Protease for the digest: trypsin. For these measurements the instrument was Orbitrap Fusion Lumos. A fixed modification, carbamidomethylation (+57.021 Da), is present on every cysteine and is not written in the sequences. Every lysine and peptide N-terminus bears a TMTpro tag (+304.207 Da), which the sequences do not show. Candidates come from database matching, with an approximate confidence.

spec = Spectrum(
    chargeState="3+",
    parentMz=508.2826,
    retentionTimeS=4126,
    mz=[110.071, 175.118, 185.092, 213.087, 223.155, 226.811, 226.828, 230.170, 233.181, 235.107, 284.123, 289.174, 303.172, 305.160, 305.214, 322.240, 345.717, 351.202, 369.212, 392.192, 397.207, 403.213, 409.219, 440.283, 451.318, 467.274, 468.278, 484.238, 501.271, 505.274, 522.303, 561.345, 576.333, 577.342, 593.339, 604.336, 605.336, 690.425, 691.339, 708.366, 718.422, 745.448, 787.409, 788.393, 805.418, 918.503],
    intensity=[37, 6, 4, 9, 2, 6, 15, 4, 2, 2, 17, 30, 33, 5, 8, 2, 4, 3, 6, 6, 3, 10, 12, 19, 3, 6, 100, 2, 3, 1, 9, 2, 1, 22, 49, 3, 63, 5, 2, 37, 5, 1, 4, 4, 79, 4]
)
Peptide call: YHLPDAISFR (99%)
Modified residues: only the fixed ones; Molecular formula: C65[13C]7H108N16[15N]2O18; Intensity explained: 86%; Backbone bonds with an ion: 8 of 9; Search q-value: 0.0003; Order taken from the database: S8-F9
Interpreted peaks:
175.118  y1
409.219  y3
522.303  y4
593.339  y5
708.366  y6
805.418  y7
403.213  y7 2+
918.503  y8
468.278  b1
605.336  b2
303.172  b2 2+
718.422  b3
501.271  b6 2+
305.160  y2-NH3
392.192  y3-NH3
505.274  y4-NH3
691.339  y6-NH3
787.409  y7-H2O
788.393  y7-NH3
440.283  a1
577.342  a2
690.425  a3
185.092  internal PD-CO
213.087  internal PD
235.107  internal SF
284.123  internal PDA
397.207  internal LPDA
484.238  internal PDAIS
110.071  Imm-H
305.214  cleaved tag